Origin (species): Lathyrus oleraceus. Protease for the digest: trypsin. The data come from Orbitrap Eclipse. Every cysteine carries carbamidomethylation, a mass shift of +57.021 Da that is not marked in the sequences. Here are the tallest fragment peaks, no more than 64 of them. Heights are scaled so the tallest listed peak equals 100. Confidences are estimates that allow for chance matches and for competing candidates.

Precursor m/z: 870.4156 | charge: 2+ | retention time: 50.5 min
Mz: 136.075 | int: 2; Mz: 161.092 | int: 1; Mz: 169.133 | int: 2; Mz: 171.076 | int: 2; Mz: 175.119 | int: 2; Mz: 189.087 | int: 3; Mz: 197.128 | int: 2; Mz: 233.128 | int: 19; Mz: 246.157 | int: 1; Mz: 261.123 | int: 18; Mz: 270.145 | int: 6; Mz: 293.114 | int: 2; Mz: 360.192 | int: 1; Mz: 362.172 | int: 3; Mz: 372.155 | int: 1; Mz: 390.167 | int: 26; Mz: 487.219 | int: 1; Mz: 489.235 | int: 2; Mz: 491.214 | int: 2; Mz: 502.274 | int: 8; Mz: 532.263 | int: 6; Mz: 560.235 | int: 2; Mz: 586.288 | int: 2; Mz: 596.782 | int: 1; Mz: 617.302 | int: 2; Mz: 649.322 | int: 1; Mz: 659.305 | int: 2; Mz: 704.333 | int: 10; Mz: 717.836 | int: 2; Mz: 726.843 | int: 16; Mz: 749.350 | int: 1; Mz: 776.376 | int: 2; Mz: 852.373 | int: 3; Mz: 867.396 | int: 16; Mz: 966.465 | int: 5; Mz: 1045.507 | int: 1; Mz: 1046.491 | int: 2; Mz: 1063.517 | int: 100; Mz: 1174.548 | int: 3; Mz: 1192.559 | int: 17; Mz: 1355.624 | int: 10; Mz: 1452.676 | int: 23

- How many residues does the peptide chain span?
  15 amino acid residues.

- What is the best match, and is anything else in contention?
  * TSVPYEPVYSDQQAR (99%)

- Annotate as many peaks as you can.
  {"y1": 175.119, "y2": 246.157, "y4": 502.274, "y5": 617.302, "y6": 704.333, "y7": 867.396, "y8": 966.465, "y9": 1063.517, "y9^2+": 532.263, "y10": 1192.559, "y10^2+": 596.782, "y11": 1355.624, "y12": 1452.676, "y12^2+": 726.843, "y13^2+": 776.376, "b2": 189.087, "y9-H2O": 1045.507, "y9-NH3": 1046.491, "y10-H2O": 1174.548, "y12-H2O^2+": 717.836, "b2-H2O": 171.076, "b3-H2O": 270.145, "b6-H2O": 659.305, "a2": 161.092, "internal VP-CO": 169.133, "internal VP": 197.128, "internal PY-CO": 233.128, "internal PY": 261.123, "internal YE": 293.114, "internal VPY": 360.192, "internal PYE-H2O": 372.155, "internal PYE": 390.167, "internal PYEP": 487.219, "internal VPYE": 489.235, "internal PYEPV": 586.288, "internal PYEPVY": 749.350, "immonium Y": 136.075}

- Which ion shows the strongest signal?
  That's y9 at m/z 1063.517, in other words the last 9 residues (PVYSDQQAR), charge 1+.

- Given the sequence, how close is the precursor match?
  Theory gives m/z 870.4154; the error is then +0.2 ppm.

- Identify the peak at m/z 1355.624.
  m/z 1355.624 is assigned as y11, that is, the last 11 residues (YEPVYSDQQAR), charge 1+.

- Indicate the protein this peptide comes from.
  3-isopropylmalate dehydratase large subunit (KIW84_063459, A0A9D4W7R0, Pisum sativum), residues 318 to 332.